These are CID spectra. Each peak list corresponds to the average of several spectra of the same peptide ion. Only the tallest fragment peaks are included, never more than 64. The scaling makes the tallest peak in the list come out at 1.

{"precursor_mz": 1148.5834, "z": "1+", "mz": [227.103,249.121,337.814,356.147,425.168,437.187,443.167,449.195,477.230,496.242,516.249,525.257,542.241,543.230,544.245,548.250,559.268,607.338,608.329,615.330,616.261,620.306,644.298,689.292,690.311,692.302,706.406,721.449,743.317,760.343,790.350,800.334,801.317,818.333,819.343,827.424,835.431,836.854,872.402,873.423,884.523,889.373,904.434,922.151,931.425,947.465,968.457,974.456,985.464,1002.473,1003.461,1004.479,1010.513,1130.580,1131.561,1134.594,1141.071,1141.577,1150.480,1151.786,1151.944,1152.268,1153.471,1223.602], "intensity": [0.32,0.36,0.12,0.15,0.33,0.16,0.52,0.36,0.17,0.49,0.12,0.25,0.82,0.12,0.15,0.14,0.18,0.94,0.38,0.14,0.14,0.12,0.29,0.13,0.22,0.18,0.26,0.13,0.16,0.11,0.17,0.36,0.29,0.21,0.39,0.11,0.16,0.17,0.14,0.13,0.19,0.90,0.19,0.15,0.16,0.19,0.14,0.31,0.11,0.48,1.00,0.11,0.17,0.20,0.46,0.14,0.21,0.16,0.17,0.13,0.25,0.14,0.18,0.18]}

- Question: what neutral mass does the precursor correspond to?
  Neutral mass: 1147.576 Da; formula: (m/z − 1.00728) × 1.

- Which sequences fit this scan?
  SPEEVFEALK, probability 99%

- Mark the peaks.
  443.167 b4, 542.241 b5, 607.338 y5, 689.292 b6, 706.406 y6, 790.350 a7, 800.334 b7-H2O, 818.333 b7, 835.431 y7, 889.373 b8, 947.465 y8-NH3, 974.456 a9, 1002.473 b9, 1130.580 parent-H2O, 1131.561 parent-NH3

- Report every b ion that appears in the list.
  b4, b5, b6, b7, b8 and b9.